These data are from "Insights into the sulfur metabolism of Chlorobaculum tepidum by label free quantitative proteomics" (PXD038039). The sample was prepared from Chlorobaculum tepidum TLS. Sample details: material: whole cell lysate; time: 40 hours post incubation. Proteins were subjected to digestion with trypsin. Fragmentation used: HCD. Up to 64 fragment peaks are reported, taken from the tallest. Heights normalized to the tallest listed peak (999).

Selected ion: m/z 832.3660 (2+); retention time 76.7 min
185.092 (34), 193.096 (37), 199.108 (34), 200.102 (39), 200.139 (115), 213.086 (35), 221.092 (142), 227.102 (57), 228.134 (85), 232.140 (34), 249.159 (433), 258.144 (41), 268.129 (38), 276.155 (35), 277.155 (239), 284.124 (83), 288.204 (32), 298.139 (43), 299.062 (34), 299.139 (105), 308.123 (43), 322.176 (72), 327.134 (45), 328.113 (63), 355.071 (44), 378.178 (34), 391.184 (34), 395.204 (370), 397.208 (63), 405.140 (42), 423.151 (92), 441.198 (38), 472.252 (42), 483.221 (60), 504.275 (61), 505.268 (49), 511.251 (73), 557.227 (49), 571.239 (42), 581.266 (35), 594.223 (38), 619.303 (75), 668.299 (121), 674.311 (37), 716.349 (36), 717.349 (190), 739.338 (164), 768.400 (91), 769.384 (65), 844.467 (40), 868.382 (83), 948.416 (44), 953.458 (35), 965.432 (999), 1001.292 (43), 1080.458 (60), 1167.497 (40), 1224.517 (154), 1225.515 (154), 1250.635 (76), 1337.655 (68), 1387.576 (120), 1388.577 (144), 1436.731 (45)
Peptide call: LYYGSDPEASADYGR
Assignment confidence: 0.99
Explained intensity: 66%
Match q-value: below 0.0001
Observed mass: 1662.717 Da
Order not shown by the fragments: L1-Y2, A11-D12, G14-R15
Fragment assignments:
185.092 34 internal DP-CO
193.096 37 internal YG-CO
199.108 34 internal PE-CO
200.102 39 n/a
200.139 115 n/a
213.086 35 internal DP
221.092 142 internal YG
227.102 57 internal PE
228.134 85 n/a
232.140 34 y2
249.159 433 a2
258.144 41 n/a
268.129 38 n/a
276.155 35 n/a
277.155 239 b2
284.124 83 n/a
288.204 32 n/a
298.139 43 internal PEA
299.062 34 n/a
299.139 105 internal YY-CO
308.123 43 internal YGS
322.176 72 n/a
327.134 45 internal YY
328.113 63 n/a
355.071 44 n/a
378.178 34 y3-NH3
391.184 34 n/a
395.204 370 y3
397.208 63 n/a
405.140 42 n/a
423.151 92 internal YGSD
441.198 38 n/a
472.252 42 n/a
483.221 60 y9²⁺
504.275 61 n/a
505.268 49 n/a
511.251 73 n/a
557.227 49 n/a
571.239 42 internal PEASAD
581.266 35 y5
594.223 38 n/a
619.303 75 n/a
668.299 121 y6
674.311 37 n/a
716.349 36 n/a
717.349 190 n/a
739.338 164 y7
768.400 91 n/a
769.384 65 n/a
844.467 40 n/a
868.382 83 y8
948.416 44 n/a
953.458 35 n/a
965.432 999 y9
1001.292 43 n/a
1080.458 60 y10
1167.497 40 y11
1224.517 154 y12
1225.515 154 y12 13C
1250.635 76 n/a
1337.655 68 n/a
1387.576 120 y13
1388.577 144 y13 13C
1436.731 45 n/a